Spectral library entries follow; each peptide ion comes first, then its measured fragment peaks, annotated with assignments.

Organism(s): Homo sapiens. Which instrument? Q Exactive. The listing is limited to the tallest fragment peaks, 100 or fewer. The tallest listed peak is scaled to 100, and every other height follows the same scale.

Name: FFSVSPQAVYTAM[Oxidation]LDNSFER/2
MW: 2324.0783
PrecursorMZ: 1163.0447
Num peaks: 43
175.118 24 y1
187.106 13 int(SV)
204.574 10
226.117 32 int(PQ)
233.607 16
267.148 40 a2
274.141 14 int(SVS)
295.143 49 b2
297.155 36 int(PQA)
316.164 15
323.206 14
339.170 10
364.163 65 b3-H2O
382.176 39 b3
384.187 22 int(SPQA)
396.223 32 int(PQAV)
403.196 15
449.191 13
451.198 14
463.234 16 b4-H2O
483.253 15
559.290 11 int(PQAVY)
566.361 15
652.304 36 y5
725.366 13
847.405 11 b8-NH3
879.410 41 y15^2+
1098.484 31 y9
1099.474 14 y9 iso1
1135.543 18 y10-CH4SO
1199.536 40 y10
1298.581 49 y11-CH4SO
1362.594 97 y11
1364.589 20
1461.657 29 y12
1468.693 20 y13-CH4SO
1532.686 28 y13
1693.794 38 y15-CH4SO
1694.801 44 y15-CH4SO iso1
1757.808 100 y15
1780.824 32 y16-CH4SO
1844.831 38 y16
1846.803 18
Confidence in the match: 99%

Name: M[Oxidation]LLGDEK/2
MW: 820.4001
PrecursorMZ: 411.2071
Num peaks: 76
63.066 3
63.909 2
70.066 13
71.086 3
72.081 8
74.061 86
84.045 9 imm E-H2O
84.081 31 imm K-NH3
84.302 3
86.097 78 imm L/I
86.102 4
90.307 2
97.469 14
101.071 5
101.108 5 imm K
102.055 11 imm E
110.071 5
115.066 3
120.081 15
124.112 3
129.102 40 y1-H2O
130.032 3
130.086 16 y1-NH3
134.256 4
136.076 3
141.102 9
144.963 3
147.113 31 y1
148.042 4
155.082 4
157.134 6
169.133 36
175.119 4
185.129 4
197.129 8 b2-CH4SO
233.131 100 a2
237.160 10
240.134 12
241.117 3
244.281 3
246.127 11
252.464 3
258.145 64 y2-H2O
261.126 27 b2
276.125 4
276.155 68 y2
282.181 3
282.218 3
286.140 7 int(LGD)
292.200 3
294.181 4
310.213 6 b3-CH4SO
342.682 10
369.688 3
370.700 3
373.171 5 y3-H2O
374.211 19 b3
379.208 49 precursor-CH4SO^2+
387.184 3
391.180 4 y3
398.240 5
409.208 8
414.208 3
415.181 5 int(LGDE)
418.448 4
430.193 7 y4-H2O
448.204 46 y4
482.261 20 b5-CH4SO
522.281 3
546.300 5
561.288 59 y5
637.274 4
638.296 3
674.368 11 y6
684.359 16
708.317 4
Confidence in the match: 99%

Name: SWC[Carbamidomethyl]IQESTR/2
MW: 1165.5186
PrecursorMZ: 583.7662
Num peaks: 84
84.045 12 imm E-H2O
84.081 12
85.960 5
86.097 90 imm L/I
87.056 7
101.071 9 imm Q
102.055 14 imm E
105.714 4
110.071 27
112.075 12
115.050 17
120.081 22
129.102 39
130.065 6
130.086 8
132.080 19
133.043 42 imm C(cam)
135.707 5
136.075 53
147.112 18
156.077 11
159.091 9 imm W
164.007 5
171.077 6
175.118 27 y1
185.128 8
187.085 27
199.180 8
201.121 5
205.473 5
215.139 10
221.104 7
225.098 10
233.131 7
233.164 20
233.776 7
246.123 100 a2
249.098 6
249.159 7
261.159 19
265.117 22
274.118 52 b2
293.112 16
307.175 6
315.152 9
315.204 7
329.195 7
336.132 8
343.140 6
363.196 8 y3
371.689 7
402.179 7 int(C[Carbamidomethyl]IQ)
404.224 10
407.164 8
414.267 8
422.153 7
433.208 5
434.148 9 b3
447.212 5 y7^2+
453.226 9
468.294 6
492.239 31 y4
503.293 10
552.257 5
574.793 7
589.316 8
603.274 7 y5-NH3
620.299 46 y5
629.297 27
631.347 13
636.318 7
680.368 6
733.383 45 y6
735.369 7
742.381 12
754.051 6
811.107 6
813.870 5
873.467 18
893.411 97 y7
896.451 8
905.438 20
925.412 6
926.456 7
Confidence in the match: 99%

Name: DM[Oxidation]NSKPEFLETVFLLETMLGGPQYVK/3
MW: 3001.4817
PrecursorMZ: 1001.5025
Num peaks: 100
213.086 6
226.118 8 int(PQ)
227.102 3 int(PE)
227.174 4 int(LL)
233.164 5 int(FL-CO)
243.132 6 int(LE)
246.180 16 y2
247.143 2 int(VF)
261.159 9 int(FL)
263.069 5 b2
283.139 3 int(GPQ)
326.171 12 int(LET-H2O)
340.161 4 int(GGPQ)
344.183 4 int(LET)
348.191 3 int(TVF)
374.170 4 int(PEF)
374.243 3 int(FLL)
377.112 4 b3
389.181 6 int(PQY)
409.244 17 y3
418.209 2
439.254 4
446.202 3 int(GPQY)
464.142 7 b4
475.228 5
487.254 4 int(PEFL)
488.252 5 y9-NH3^2+
503.224 7
503.285 3 int(FLLE)
517.279 3
539.747 3 b9^2+
540.251 3 b9^2+ iso1
545.273 3
572.306 3
574.302 3
588.309 4
592.237 9 b5
602.289 6
604.263 7 b10^2+
616.297 11 int(PEFLE)
634.354 22 y5
637.276 3
645.785 49 b11-H2O^2+
654.789 22 b11^2+
681.325 3
682.323 3
686.811 3
690.328 5
691.376 58 y6
695.319 39 b12-H2O^2+
699.329 6
704.323 13 b12^2+
715.376 3
717.351 4 int(PEFLET)
748.396 100 y7
763.863 3
768.855 6 b13-H2O^2+
769.351 9 b13-NH3^2+
775.868 3
777.858 28 b13^2+
798.405 5
816.414 4
817.407 3
818.335 3 b7
820.413 2
825.396 6 b14-H2O^2+
825.893 7 b14-NH3^2+
832.401 3
834.400 16 b14^2+
861.480 40 y8
890.946 5 b15^2+
945.480 3
946.474 3
963.483 5
965.398 6 b8
992.520 21 y9
996.980 6 b17-H2O^2+
1005.992 3 b17^2+
1024.498 2
1076.549 3 y10-NH3
1078.484 8 b9
1093.566 27 y10
1093.781 2
1204.600 4 y11-H2O
1206.593 3
1207.536 6 b10
1222.609 22 y11
1290.574 5 b11-H2O
1308.577 5 b11
1317.675 3 y12-H2O
1335.690 15 y12
1389.630 5 b12-H2O
1391.622 3
1407.641 12 b12
1448.766 5 y13
1450.759 3
1554.704 8 b13
1595.833 7 y14
1667.790 9 b14
1668.770 6 b14 iso1
Confidence in the match: 99%

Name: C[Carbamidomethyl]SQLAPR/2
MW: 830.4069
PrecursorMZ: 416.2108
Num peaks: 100
60.045 15 imm S
70.066 42 imm P
70.069 5
71.346 9
71.350 16
72.081 11
74.061 4
83.061 5
84.045 26 imm Q-NH3
84.082 22
86.097 41 imm L/I
90.001 5
91.058 22
97.466 6
97.473 4
101.071 63 imm Q
102.055 7
110.072 7
111.056 5
112.087 4 imm R-NH3
115.087 4
116.016 11
120.081 15
129.066 20
129.102 29
130.087 21
133.043 86 a1
136.075 13
140.082 4
147.113 43
155.081 24
157.061 34
161.038 4
166.114 5
168.077 9
172.109 8
173.129 10
175.054 14
175.119 33 y1
182.093 8
183.077 9
185.038 6
187.144 5
199.070 4
201.123 4
203.049 16
213.033 6
216.098 9 int(SQ)
217.082 7
220.075 55 a2
230.059 10 b2-H2O
231.044 6
233.166 10
242.151 5 int(QL)
248.070 33 b2
255.145 25 y2-NH3
267.110 4
272.172 74 y2
283.675 19
288.203 4
304.163 4
315.664 13
324.065 4
326.183 6 y3-NH3
329.183 4 int(SQL)
341.090 11
343.209 93 y3
344.977 10
345.977 23
346.974 6
353.190 5
357.248 7
358.118 23 b3-H2O
359.105 8 b3-NH3
361.704 4
376.129 26 b3
376.673 4
385.186 4
398.693 6
402.702 9
406.218 28
407.208 27 precursor-H2O^2+
414.270 26
427.166 4
455.187 9
456.293 100 y4
472.187 5 b4-NH3
484.234 6
489.213 4 b4
525.307 5
540.773 4
566.340 8
567.325 28 y5-NH3
572.351 10
584.351 72 y5
630.338 15
653.371 8 y6-H2O
654.359 6 y6-NH3
665.321 4
671.382 41 y6
Confidence in the match: 99%